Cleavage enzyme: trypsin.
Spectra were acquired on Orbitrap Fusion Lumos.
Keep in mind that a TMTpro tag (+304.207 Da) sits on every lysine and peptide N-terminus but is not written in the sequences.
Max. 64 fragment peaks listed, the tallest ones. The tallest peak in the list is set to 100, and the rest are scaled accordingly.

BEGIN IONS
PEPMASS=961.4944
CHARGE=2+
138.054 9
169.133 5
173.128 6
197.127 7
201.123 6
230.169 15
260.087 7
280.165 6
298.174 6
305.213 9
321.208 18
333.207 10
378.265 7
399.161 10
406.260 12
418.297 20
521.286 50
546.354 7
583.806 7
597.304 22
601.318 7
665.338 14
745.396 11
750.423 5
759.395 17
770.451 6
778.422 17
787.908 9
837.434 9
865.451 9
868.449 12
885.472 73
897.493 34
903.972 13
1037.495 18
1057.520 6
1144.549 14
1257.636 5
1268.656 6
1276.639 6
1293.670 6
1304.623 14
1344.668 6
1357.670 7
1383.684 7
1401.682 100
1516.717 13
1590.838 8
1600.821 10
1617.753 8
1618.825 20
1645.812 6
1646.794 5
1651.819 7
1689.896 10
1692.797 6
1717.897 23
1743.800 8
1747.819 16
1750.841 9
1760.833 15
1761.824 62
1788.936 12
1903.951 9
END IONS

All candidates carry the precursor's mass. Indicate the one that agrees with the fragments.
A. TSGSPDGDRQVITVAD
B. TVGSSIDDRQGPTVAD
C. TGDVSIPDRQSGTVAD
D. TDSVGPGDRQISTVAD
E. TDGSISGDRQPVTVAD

E (TDGSISGDRQPVTVAD). The matched b and y ions number 7 for A, 6 for B, 7 for C, 8 for D and 19 for E.

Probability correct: 0.99
What each peak is:
ion	m/z
internal-PV-CO	169.13
internal-SI-CO	173.13
internal-PV	197.13
internal-SI	201.12
internal-DGS	260.09
internal-PVT-H2O	280.17
internal-PVT	298.17
cleaved tag	305.21
a1	378.27
b1	406.26
b2	521.29
b9^2	597.30
y6	601.32
b4	665.34
a5	750.42
b12^2	759.40
b5	778.42
b6	865.45
y8-NH3	868.45
y8	885.47
b8	1037.50
y10	1057.52
y11	1144.55
y12	1257.64
b10-NH3	1304.62
y13	1344.67
y14-H2O	1383.68
y14	1401.68
y15	1516.72
a13	1590.84
b13-H2O	1600.82
b13	1618.83
a14	1689.90
b14	1717.90
b15	1788.94